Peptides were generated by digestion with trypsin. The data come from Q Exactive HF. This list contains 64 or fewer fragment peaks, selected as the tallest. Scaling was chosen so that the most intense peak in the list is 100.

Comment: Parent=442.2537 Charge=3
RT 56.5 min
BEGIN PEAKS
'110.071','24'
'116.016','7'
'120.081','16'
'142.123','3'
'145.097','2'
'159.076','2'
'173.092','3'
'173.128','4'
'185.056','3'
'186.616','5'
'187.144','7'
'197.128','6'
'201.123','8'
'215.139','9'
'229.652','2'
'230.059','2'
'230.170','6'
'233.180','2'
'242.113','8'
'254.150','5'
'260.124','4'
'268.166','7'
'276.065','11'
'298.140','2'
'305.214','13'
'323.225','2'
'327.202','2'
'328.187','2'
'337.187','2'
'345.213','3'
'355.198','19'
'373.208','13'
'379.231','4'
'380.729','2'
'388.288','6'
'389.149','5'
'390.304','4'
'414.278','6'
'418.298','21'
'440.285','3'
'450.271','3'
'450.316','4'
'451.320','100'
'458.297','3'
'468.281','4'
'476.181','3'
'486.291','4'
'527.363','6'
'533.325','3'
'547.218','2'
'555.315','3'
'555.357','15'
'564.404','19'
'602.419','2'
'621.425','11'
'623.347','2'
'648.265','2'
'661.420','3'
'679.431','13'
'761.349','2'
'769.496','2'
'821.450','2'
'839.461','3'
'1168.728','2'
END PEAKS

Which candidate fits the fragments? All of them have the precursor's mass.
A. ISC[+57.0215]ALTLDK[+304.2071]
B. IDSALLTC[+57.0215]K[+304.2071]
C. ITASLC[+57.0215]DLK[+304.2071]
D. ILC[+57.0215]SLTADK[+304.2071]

C

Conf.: 0.99
Peak labels: int(TA-28) = 145.097, int(AS) = 159.076, int(TA) = 173.092, int(SL-28) = 173.128, a2 = 187.144, b2-18 = 197.128, int(SL) = 201.123, b2 = 215.139, int(TAS-18) = 242.113, int(TAS) = 260.124, b3-18 = 268.166, int(C[+57.0215]D) = 276.065, intact tag = 305.214, a4 = 345.213, b4-18 = 355.198, b4 = 373.208, int(LC[+57.0215]D) = 389.149, y1 = 451.320, a5 = 458.297, b5-18 = 468.281, int(SLC[+57.0215]D) = 476.181, b5 = 486.291, y2 = 564.404, y3-18 = 661.420, y3 = 679.431, b7 = 761.349, y4-18 = 821.450, y4 = 839.461